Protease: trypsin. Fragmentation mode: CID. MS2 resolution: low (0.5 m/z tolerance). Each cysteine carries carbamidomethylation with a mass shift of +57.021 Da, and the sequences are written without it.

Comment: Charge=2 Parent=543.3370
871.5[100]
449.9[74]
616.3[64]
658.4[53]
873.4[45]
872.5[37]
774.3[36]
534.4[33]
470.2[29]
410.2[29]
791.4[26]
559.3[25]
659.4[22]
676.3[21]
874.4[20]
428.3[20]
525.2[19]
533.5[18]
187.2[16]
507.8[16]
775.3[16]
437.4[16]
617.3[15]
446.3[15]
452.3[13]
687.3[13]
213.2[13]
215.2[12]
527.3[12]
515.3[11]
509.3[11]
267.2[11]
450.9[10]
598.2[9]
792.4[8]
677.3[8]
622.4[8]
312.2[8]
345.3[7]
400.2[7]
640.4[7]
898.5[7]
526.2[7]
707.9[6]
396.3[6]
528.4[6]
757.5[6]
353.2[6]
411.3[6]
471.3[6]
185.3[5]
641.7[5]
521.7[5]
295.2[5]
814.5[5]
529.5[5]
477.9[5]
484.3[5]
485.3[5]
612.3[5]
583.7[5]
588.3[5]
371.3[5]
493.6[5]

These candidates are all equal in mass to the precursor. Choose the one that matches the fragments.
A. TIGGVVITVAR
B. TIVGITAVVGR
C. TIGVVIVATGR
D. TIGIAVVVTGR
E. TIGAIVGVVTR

A: TIGGVVITVAR. Number of matched b and y ions: 11 for A, 4 for B, 7 for C, 3 for D and 4 for E.

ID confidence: 0.99
Interpreted peaks: {"187.2": "a2", "215.2": "b2", "345.3": "y3", "400.2": "a5", "410.2": "b5-18", "411.3": "b5-18 13C", "428.3": "b5", "446.3": "y4", "509.3": "b6-18", "527.3": "b6", "534.4": "p-18^2+", "559.3": "y5", "622.4": "b7-18", "640.4": "b7", "658.4": "y6", "659.4": "y6 13C", "757.5": "y7", "814.5": "y8", "871.5": "y9", "872.5": "y9 13C"}